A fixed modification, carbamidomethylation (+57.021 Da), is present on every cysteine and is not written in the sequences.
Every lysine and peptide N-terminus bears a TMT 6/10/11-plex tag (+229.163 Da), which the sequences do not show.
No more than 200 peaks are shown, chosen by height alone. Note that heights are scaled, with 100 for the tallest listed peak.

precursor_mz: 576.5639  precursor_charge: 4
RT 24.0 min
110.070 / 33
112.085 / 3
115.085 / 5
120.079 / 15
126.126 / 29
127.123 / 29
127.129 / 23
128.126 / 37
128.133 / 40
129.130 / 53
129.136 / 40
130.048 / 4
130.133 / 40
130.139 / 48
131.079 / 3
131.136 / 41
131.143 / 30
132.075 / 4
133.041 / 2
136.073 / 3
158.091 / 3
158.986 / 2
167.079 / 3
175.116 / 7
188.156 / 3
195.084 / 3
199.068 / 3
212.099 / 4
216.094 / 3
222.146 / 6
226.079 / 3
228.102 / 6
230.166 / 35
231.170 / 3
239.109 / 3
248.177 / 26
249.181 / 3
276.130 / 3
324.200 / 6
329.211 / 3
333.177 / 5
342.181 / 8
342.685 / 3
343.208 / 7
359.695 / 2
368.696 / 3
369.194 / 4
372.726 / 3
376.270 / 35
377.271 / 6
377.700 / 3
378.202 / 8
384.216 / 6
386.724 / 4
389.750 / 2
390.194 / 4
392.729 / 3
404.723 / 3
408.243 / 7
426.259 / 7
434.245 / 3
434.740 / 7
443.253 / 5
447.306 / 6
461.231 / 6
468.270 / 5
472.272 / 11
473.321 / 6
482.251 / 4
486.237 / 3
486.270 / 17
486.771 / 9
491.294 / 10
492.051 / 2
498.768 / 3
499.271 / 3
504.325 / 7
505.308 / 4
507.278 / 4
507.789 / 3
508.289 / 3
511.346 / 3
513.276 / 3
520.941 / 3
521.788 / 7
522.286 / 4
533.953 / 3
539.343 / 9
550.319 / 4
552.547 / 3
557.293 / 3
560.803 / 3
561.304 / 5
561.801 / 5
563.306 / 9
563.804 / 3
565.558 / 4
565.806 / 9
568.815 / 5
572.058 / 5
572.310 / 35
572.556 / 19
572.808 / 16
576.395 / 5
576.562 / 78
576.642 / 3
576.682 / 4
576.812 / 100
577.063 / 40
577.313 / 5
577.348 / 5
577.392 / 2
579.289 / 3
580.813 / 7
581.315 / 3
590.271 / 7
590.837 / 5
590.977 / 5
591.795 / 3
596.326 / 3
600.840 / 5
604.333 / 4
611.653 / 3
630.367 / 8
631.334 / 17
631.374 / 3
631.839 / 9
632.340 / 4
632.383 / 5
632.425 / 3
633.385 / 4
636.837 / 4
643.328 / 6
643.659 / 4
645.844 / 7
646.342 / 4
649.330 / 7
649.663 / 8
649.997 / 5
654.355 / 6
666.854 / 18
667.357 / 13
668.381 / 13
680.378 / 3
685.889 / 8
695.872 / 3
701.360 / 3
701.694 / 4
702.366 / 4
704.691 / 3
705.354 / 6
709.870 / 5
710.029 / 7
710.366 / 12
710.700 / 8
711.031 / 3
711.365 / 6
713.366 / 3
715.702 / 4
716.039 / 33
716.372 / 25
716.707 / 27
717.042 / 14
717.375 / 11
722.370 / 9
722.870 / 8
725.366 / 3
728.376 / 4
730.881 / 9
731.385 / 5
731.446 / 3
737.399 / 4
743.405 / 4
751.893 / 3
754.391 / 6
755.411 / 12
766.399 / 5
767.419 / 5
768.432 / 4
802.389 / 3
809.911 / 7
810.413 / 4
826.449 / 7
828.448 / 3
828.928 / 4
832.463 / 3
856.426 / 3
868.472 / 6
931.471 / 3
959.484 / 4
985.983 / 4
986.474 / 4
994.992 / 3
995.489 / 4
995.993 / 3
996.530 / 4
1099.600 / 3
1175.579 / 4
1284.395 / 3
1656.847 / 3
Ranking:
1. GRLESAQATFQTHRDK | confident
Modifications: only the fixed ones | Formula: C93[13C]8H165N29[15N]2O30 | Error: -12.3 ppm | Intensity explained: 65% | Taxon: Mus musculus | Precursor neutral mass: 2302.226 Da | Order not shown by the fragments: G1-R2, L3-E4
Annotated peaks: imm(H) = 110.07; imm(R-NH3) = 112.09; imm(F) = 120.08; reporter = 126.13; reporter = 127.12; reporter = 127.13; reporter = 128.13; reporter = 128.13; reporter = 129.13; reporter = 129.14; reporter = 130.13; reporter = 130.14; reporter = 131.14; reporter = 131.14; b2^2 = 222.15; tag ion = 230.17; tag ion iso1 = 231.17; int(TH) = 239.11; int(FQ) = 276.13; y3^2 = 324.20; b4^2 = 343.21; y1 = 376.27; y1 iso1 = 377.27; y4-NH3^2 = 384.22; b5^2 = 386.72; y4^2 = 392.73; b2-NH3 = 426.26; y5-H2O^2 = 434.25; y5-NH3^2 = 434.74; y5^2 = 443.25; b7^2 = 486.27; b7^2 iso1 = 486.77; y2 = 491.29; y6-NH3^2 = 498.77; y6-NH3^2 iso1 = 499.27; y6^2 = 507.28; b8-NH3^2 = 513.28; b8^2 = 521.79; b8^2 iso1 = 522.29; b3-NH3 = 539.34; b9-H2O^2 = 563.31; b9-H2O^2 iso1 = 563.80; p-H2O^4 = 572.06; b9^2 = 572.31; b9^2 iso1 = 572.81; p^4 = 576.56; p^4 iso1 = 576.81; p^4 iso2 = 577.06; p^4 iso3 = 577.31; y7^2 = 580.81; y7^2 iso1 = 581.32; y3-NH3 = 630.37; y8^2 = 631.33; y3-NH3 iso1 = 631.37; y8^2 iso1 = 631.84; y8^2 iso2 = 632.34; b10-H2O^2 = 636.84; b15^3 = 643.33; b15^3 iso1 = 643.66; b10^2 = 645.84; b10^2 iso1 = 646.34; y9^2 = 666.85; y9^2 iso1 = 667.36; b4-NH3 = 668.38; b11-NH3^2 = 701.36; b11^2 = 709.87; y10-NH3^2 = 722.37; y10-NH3^2 iso1 = 722.87; y10^2 = 730.88; y10^2 iso1 = 731.39; b5-NH3 = 755.41; y11^2 = 766.40; y4-NH3 = 767.42; y12^2 = 809.91; y12^2 iso1 = 810.41; b6-NH3 = 826.45; b13^2 = 828.93; y5-NH3 = 868.47; y6-NH3 = 996.53; b13 = 1656.85

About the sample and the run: Species of origin: Mus musculus. Sample conditions: run type: fraction series; material: striatum; mixed conditions: vehicle + L-dopa and sitagliptin + L-dopa; fraction: fraction 01. Proteins were proteolysed with trypsin. MS/MS on Orbitrap Exploris 240, fragmentation by HCD.